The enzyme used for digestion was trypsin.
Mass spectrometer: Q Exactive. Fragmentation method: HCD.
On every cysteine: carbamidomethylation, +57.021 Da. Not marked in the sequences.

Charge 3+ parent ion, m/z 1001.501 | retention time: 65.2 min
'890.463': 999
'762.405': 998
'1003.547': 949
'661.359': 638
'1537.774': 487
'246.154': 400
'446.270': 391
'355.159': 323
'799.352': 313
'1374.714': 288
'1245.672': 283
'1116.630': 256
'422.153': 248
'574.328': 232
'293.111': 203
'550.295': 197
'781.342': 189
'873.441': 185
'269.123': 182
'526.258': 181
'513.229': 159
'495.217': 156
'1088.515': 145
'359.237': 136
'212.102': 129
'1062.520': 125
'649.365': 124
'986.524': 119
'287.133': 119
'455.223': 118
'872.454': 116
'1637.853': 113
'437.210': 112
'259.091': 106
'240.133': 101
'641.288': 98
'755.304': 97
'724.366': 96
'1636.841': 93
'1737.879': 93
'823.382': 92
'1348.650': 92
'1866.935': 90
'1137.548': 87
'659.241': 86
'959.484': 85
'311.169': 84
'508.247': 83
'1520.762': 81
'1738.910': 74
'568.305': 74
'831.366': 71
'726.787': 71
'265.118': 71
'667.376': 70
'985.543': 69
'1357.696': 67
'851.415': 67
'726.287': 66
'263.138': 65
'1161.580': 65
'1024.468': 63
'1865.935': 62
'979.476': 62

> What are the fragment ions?
y2 +AR: 246.15
y3 +I: 359.24
y4 +S: 446.27
y5 +Q: 574.33
y6 +S: 661.36
y7 +T: 762.41
y8 +Q: 890.46
y9 +L: 1003.55
y10 +I: 1116.63
y11 +E: 1245.67
y12 +E: 1374.71
y13 +Y: 1537.77
y14 +V: 1636.84
y15 +T: 1737.88
y17 +GA: 1865.94
b3 +ASQ: 287.13
b5 +PA: 455.22
b6 +A: 526.26
b7 +D: 641.29
b9 +GT: 799.35
b12 +PAG: 1024.47
b13 +L: 1137.55
y8-H2O: 872.45
y8-NH3: 873.44
y9-H2O: 985.54
y9-NH3: 986.52
y12-NH3: 1357.70
y13-NH3: 1520.76
b3-H2O: 269.12
b5-H2O: 437.21
b6-H2O: 508.25
b9-H2O: 781.34
b16-H2O: 1348.65
internal PAA: 240.13
internal EE: 259.09
internal VY: 263.14
internal YE-CO: 265.12
internal YE: 293.11
internal PAAD: 355.16
internal YEE: 422.15
internal PAADGT: 513.23
y14 13C: 1637.85
y17 13C: 1866.94

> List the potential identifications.
ASQPAADGTPAGLGATVYEEILQTSQSIAR
Conf.: 99%

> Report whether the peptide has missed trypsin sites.
None present.

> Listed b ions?
b3, b5, b6, b7, b9, b12 and b13.

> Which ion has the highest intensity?
mz=890.463; ion=y8; description=the last 8 residues (QTSQSIAR), charge 1+